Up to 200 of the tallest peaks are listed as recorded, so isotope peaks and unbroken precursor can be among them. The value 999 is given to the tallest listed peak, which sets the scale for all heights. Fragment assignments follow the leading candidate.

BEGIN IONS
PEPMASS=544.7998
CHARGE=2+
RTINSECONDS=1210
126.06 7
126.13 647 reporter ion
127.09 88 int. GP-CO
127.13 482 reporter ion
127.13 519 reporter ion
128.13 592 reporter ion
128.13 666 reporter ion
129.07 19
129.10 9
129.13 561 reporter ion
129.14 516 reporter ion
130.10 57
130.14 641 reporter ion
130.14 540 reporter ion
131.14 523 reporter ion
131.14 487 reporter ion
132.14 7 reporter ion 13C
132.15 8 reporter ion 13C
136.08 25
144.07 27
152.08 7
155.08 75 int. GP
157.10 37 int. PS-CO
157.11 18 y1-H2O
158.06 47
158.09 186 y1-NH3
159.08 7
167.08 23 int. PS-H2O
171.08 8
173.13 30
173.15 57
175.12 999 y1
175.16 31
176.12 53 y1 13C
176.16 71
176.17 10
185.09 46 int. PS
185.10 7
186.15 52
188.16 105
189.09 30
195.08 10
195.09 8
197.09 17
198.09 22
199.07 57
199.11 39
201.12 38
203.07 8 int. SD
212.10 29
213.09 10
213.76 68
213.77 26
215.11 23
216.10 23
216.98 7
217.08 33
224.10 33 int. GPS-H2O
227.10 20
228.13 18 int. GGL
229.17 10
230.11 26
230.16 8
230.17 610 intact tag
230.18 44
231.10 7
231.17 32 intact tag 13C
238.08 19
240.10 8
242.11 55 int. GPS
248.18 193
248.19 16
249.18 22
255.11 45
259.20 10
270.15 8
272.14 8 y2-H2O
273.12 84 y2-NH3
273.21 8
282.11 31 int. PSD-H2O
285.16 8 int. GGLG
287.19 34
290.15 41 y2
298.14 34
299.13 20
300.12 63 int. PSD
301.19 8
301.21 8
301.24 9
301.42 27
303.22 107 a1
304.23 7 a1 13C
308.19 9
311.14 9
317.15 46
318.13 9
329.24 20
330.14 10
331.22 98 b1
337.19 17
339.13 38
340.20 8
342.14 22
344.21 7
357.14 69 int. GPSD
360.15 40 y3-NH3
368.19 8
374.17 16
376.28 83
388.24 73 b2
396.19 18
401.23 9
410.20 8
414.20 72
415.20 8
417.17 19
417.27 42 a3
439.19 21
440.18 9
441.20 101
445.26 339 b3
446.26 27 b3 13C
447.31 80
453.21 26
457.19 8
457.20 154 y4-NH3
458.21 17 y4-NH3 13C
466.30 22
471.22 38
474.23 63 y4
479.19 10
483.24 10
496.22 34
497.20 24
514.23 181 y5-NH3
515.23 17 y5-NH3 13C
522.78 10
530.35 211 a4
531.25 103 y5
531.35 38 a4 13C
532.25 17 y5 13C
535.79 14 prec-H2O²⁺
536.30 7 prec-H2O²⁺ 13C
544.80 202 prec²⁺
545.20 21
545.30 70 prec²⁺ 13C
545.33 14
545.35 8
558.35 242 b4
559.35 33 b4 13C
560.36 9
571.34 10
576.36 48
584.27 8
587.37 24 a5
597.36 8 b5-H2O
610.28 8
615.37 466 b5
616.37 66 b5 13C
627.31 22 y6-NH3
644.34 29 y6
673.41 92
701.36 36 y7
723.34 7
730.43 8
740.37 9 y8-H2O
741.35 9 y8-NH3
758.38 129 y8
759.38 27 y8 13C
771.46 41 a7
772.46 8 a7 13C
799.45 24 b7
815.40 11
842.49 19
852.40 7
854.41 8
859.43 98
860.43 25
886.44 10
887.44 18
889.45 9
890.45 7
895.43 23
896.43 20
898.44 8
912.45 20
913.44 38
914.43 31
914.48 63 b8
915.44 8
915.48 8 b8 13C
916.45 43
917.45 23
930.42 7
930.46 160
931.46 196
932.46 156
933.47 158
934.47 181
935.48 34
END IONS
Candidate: [TMT6plex]-TGGLGPSDR
Reliability: 0.99
PTMs: a TMT 6/10/11-plex tag on the N-terminus; Elemental formula: C42[13C]4H78N13[15N]O16; Calculated monoisotopic mass: 1087.5825 Da; Precursor mass error: +2.4 ppm; Explained intensity: 75%; Cleavages seen: 7 of 8; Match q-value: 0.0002; Taxon: Mus musculus; Observed mass: 1087.585 Da; Order not shown by the fragments: P6-S7

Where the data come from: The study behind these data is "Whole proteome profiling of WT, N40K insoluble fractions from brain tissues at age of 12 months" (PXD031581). organism=Mus musculus. Experimental condition: run type: fraction series; material: hippocampus; time: 12 months of age; extract: RIPA-insoluble fraction (8 M urea, 2% SDS); tmt mix: wild type and N40K transgenic; fraction: 33. Enzyme: trypsin. Spectra from Q Exactive HF, fragmentation method HCD.